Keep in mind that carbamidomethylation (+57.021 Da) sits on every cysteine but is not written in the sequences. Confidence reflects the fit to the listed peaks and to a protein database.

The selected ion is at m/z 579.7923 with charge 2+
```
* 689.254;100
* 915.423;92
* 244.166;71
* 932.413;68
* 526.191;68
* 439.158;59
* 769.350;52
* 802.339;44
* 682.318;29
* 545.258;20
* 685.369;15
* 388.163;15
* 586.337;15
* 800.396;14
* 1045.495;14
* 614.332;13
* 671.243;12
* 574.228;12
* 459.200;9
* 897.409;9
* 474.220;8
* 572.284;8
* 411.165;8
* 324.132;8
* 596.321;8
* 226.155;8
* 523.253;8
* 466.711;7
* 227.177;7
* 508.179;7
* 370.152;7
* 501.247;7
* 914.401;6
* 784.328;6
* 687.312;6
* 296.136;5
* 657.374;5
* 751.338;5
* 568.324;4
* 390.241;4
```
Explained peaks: 226.155: y2-H2O; 227.177: b2; 244.166: y2; 296.136: int. SHA; 324.132: int. HAD; 370.152: int. YSH-H2O; 388.163: int. YSH; 390.241: b3; 411.165: int. SHAD; 439.158: int. HADD; 459.200: int. YSHA; 466.711: y8²⁺; 474.220: y4; 501.247: int. LYSH; 523.253: y9²⁺; 545.258: y5; 586.337: a5; 596.321: b5-H2O; 614.332: b5; 657.374: a6; 682.318: y6; 685.369: b6; 751.338: y7-H2O; 769.350: y7; 800.396: b7; 897.409: b8-H2O; 914.401: y8-H2O; 915.423: b8; 932.413: y8; 1045.495: y9
Matches:
1) ILYSHADDPK (confidence 0.99)
Modified residues: none
Elemental formula: C52H79N13O17
Mass error: -1.4 ppm
Share of listed intensity explained: 69%
Residues whose order the peaks leave open: P9-K10

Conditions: The specimen is from Adineta vaga. Sample details: material: whole animal soluble protein extract. Enzyme used for proteolysis: trypsin. The instrument used was timsTOF Pro.